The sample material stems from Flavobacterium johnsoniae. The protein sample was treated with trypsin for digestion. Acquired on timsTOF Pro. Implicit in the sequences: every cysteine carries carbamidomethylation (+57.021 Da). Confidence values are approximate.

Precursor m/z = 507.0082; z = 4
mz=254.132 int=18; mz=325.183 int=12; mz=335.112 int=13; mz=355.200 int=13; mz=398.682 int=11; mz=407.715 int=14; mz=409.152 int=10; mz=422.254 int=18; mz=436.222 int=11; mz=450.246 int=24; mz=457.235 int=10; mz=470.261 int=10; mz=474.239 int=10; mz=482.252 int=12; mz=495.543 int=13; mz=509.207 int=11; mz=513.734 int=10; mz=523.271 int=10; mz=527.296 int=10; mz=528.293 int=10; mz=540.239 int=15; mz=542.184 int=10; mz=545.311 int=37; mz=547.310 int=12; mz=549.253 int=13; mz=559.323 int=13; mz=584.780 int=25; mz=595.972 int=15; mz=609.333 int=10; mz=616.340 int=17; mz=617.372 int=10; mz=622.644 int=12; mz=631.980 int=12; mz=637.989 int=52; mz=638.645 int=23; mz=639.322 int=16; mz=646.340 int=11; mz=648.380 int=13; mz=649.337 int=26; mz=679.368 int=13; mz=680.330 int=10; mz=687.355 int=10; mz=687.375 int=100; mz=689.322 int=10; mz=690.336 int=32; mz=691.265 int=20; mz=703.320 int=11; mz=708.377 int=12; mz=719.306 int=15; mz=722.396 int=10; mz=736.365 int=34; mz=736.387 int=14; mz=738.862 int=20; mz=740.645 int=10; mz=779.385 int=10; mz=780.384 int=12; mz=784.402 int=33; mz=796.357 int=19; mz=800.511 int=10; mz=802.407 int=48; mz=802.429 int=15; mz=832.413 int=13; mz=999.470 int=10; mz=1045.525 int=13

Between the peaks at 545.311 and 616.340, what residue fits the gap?
Delta = 71.029; match: alanine (A) (residue mass 71.037).

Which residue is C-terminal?
R, that is, arginine.

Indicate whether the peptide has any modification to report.
Modifications to report: none.

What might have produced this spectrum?
LGAAHVVNSMDKDAAEQIR [99%]

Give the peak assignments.
a5 422.254
b5 450.246
y8-NH3 2+ 457.235
y9 2+ 523.271
y4-H2O 527.296
y4 545.311
y5 616.340
y18 3+ 637.989
b7 648.380
y12-H2O 2+ 680.330
y6 687.375
y12 2+ 689.322
y13 2+ 738.862
y14-H2O 2+ 779.385
y7-H2O 784.402
y7 802.407
y9 1045.525

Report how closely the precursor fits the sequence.
We calculate m/z 507.0100, so the error is -3.6 ppm.

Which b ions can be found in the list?
b5 and b7.

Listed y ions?
y4, y5, y6, y7, y9, y12, y13 and y18.

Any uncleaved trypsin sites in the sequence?
1, located after K12.